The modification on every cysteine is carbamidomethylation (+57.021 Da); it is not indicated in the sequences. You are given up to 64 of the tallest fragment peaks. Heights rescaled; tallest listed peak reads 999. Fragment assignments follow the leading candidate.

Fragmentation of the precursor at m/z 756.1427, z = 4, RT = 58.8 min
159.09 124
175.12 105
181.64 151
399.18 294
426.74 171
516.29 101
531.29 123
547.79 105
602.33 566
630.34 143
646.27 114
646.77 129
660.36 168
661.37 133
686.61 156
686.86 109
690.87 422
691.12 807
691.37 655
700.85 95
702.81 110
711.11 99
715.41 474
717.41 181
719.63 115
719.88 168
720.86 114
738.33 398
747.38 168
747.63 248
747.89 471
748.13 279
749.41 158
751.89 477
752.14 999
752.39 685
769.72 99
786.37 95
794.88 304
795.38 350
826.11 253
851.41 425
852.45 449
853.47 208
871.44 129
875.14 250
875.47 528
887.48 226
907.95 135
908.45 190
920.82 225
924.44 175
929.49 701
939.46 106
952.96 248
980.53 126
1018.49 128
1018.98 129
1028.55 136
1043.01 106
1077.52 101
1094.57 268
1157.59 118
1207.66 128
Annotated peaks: {"y1": 175.12, "b3": 399.18, "y7^2+": 426.74, "y4": 531.29, "y9^2+": 547.79, "y5": 602.33, "b10^2+": 646.27, "b10^2+ iso1": 646.77, "y23^4+": 690.87, "y23^4+ iso1": 691.12, "y23^4+ iso2": 691.37, "b11^2+": 702.81, "y6": 715.41, "y12^2+": 717.41, "b12^2+": 738.33, "y19^3+": 749.41, "prec-NH3^4+": 751.89, "prec-NH3^4+ iso1": 752.14, "prec-NH3^4+ iso2": 752.39, "b19^3+": 769.72, "b13^2+": 794.88, "b13^2+ iso1": 795.38, "y21^3+": 826.11, "b14^2+": 851.41, "y22^3+": 875.14, "y22^3+ iso1": 875.47, "b15^2+": 907.95, "b15^2+ iso1": 908.45, "y23^3+": 920.82, "y8": 980.53, "y9": 1094.57, "y10": 1207.66}
Top hit: FNHFTEERDDIAILLINQHIAENIR
Probability: 99%
Precursor mass error: -1.7 ppm; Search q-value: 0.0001; Species: Saccharomyces cerevisiae; Neutral mass: 3020.542 Da; Residues whose order the peaks leave open: F1-N2, T5-E6, E7-D10, E22-I24

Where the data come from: Taxonomy: Saccharomyces cerevisiae. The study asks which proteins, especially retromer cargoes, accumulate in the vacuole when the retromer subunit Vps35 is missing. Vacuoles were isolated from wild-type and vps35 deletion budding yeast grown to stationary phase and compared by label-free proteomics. Experimental condition: strain: BY4741; material: isolated vacuoles; genotype: vps35 deletion; time: stationary phase. The protein sample was treated with trypsin for digestion. Fragment spectra were generated by HCD and measured on Orbitrap Eclipse.